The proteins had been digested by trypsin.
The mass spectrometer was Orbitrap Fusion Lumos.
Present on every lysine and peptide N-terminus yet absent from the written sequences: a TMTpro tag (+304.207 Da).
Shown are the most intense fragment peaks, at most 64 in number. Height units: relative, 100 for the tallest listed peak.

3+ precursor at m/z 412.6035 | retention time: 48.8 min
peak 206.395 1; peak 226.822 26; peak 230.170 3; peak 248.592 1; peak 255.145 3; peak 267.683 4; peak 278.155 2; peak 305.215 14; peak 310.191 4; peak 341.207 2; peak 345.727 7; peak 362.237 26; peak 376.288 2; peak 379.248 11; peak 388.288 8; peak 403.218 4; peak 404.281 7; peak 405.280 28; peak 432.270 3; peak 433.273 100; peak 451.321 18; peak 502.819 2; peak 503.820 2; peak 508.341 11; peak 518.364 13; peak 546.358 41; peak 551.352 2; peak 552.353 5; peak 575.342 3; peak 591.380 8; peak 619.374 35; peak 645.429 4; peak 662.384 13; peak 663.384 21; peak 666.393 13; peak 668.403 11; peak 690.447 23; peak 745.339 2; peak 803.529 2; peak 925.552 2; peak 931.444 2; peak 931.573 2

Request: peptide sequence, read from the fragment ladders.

Precursor m/z 412.6035 at 3+ works out to 1234.789 Da neutral mass.

y series (read from the C-terminus; start 19.018, water plus a proton):
y1 451.321: +432.303 = K(+304.21)
y2 508.341: +57.020 = G
y3 591.380: +83.039 = T(-18.01)
y4 690.447: +99.067 = V
y5 803.529: +113.082 = L/I
Intact peptide (MH+) less the final y ion: 432.27 = possibly Q, or A + G, after taking off the terminal +304.21

Start at 1.007 (a proton) and follow the b series from the N-terminus:
b1 362.237: +361.230 = G with the terminal +304.21
b2 433.273: +71.036 = A
b3 546.358: +113.085 = L/I
b4 645.429: +99.071 = V
Remaining mass between the last b ion and MH+ - H2O: 572.36 = residues left unassigned

GAIVT[Dehydrated]GK, calculated mass 1234.789 Da, is the peptide that was matched. The steps do not tell L from I, so the letters chosen there are not shown by the ladders.

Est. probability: 90%
Assignments: 305.215 = tag ion | 345.727 = y4(2+) | 362.237 = b1 | 405.280 = a2 | 433.273 = b2 | 451.321 = y1 | 508.341 = y2 | 518.364 = a3 | 546.358 = b3 | 591.380 = y3 | 645.429 = b4 | 690.447 = y4 | 803.529 = y5